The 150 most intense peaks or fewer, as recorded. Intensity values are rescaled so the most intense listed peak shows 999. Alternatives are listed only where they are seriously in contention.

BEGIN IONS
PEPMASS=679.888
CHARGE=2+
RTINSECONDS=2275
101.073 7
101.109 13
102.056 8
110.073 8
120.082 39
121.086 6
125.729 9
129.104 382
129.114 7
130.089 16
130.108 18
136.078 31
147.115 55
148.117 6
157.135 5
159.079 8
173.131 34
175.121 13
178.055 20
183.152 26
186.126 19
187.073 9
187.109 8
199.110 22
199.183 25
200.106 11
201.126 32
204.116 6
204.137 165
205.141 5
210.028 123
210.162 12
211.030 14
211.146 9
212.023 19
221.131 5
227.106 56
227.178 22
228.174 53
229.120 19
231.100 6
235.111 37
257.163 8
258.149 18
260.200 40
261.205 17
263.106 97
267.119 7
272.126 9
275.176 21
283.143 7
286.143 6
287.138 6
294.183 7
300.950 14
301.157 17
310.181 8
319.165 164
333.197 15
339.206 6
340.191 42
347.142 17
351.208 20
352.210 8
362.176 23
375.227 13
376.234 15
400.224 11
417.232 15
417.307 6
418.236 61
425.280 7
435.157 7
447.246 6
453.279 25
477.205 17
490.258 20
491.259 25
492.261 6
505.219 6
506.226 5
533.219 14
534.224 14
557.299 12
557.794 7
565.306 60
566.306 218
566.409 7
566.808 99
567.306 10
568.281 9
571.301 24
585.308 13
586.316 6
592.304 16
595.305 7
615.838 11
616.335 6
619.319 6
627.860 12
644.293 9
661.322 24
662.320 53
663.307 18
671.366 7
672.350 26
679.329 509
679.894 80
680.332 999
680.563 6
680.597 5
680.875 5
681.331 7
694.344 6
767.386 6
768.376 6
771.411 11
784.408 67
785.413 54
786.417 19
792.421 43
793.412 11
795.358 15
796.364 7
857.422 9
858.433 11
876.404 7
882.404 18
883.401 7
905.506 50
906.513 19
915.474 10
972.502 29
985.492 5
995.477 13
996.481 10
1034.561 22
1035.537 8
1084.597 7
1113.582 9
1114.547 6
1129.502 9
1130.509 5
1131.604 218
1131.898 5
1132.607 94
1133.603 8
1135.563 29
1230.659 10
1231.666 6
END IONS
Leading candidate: KVPELLSSTEQK, 0.99
Modified residues: none | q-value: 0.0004 | Precursor neutral mass: 1357.761 Da
Marked peaks:
101.07: immonium Q
101.11: a1
102.06: immonium E
129.10: y1-18
130.09: y1-17
130.11: y1-18 M+1
147.12: y1
148.12: y1 M+1
210.16: b2-18
211.15: b2-17
228.17: b2
257.16: y2-18
258.15: y2-17
275.18: y2
340.19: PEL internal
453.28: PELL internal
557.30: y10-18^2+
566.31: y10^2+
566.81: y10^2+ M+1
567.31: y10^2+ M+2
592.30: y5
615.84: y11^2+
616.34: y11^2+ M+1
661.32: y6-18
671.37: p-17^2+
792.42: y7
905.51: y8
906.51: y8 M+1
1034.56: y9
1084.60: b10
1113.58: y10-18
1131.60: y10
1132.61: y10 M+1
1133.60: y10 M+2
1230.66: y11
1231.67: y11 M+1

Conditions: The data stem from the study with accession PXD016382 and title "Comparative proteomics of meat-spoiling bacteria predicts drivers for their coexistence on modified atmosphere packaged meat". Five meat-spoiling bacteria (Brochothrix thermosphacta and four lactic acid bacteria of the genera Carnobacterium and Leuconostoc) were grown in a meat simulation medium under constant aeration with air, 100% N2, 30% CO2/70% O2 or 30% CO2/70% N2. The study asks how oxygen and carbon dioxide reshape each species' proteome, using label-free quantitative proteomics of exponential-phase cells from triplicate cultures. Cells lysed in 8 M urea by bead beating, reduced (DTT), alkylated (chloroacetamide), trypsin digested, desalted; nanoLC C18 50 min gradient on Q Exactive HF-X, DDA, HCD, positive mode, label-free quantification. Sample conditions: material: bacterial cells; medium: meat simulation medium; time: exponential growth phase. Digestion was done with trypsin. Instrument used: Q Exactive HF-X. Fragmentation used: HCD.